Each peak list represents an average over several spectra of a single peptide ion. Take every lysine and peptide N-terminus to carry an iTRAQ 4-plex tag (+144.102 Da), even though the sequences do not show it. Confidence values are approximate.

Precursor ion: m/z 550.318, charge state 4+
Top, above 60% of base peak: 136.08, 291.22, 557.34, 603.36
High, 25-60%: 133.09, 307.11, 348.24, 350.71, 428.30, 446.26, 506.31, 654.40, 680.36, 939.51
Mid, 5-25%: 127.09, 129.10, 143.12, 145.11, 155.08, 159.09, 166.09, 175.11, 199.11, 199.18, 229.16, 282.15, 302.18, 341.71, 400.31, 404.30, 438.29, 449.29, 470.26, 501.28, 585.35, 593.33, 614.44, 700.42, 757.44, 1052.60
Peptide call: IGIEPPMGILIYGPPGTGK
Conf.: 99%
Theoretical neutral mass: 2197.2424 Da; Matched intensity: 64%; Cleavages seen: 12 of 18
Peak labels: 127.09 internal-GP-CO | 136.08 Y immonium | 145.11 whole tag | 155.08 internal-GP | 291.22 y1 | 302.18 y5^2 | 341.71 y6-H2O^2 | 348.24 y2 | 350.71 y6^2 | 400.31 a3 | 428.30 b3 | 449.29 y3 | 506.31 y4 | 557.34 b4 | 585.35 y5-H2O | 603.36 y5 | 654.40 b5 | 700.42 y6 | 757.44 y7 | 939.51 b8 | 1052.60 b9

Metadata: Organism: Plasmodium falciparum. For these spectra the fragmentation method was HCD.